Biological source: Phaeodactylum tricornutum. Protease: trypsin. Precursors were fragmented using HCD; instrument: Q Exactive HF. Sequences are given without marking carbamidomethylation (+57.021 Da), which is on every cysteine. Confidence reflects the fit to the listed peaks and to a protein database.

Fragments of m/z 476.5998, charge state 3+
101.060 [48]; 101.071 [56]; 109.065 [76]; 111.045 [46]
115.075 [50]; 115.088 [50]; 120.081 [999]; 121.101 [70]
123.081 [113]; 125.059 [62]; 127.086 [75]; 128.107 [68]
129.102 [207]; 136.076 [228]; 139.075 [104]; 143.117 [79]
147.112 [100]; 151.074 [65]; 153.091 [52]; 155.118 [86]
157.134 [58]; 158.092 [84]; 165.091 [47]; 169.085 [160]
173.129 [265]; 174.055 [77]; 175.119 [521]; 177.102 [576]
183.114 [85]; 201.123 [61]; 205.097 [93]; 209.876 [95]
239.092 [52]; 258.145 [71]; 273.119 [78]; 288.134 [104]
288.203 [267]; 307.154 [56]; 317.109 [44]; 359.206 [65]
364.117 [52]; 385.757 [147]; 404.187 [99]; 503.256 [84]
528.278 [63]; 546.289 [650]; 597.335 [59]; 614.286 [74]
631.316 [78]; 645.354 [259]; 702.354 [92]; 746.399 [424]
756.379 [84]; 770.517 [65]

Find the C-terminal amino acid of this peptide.
That is arginine (R).

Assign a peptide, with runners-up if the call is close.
{"EKIELLAQVNDR": "highly likely"}

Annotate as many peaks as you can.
{"Q immonium": 101.071, "y1-NH3": 158.092, "y1": 175.119, "b2": 258.145, "y2-NH3": 273.119, "y5-H2O^2": 307.154, "y3": 404.187, "y4": 503.256, "y5-NH3": 614.286, "y5": 631.316, "y6": 702.354}

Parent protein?
Uncharacterized protein (PHATRDRAFT_45609, B7FY95), residues 229 to 240.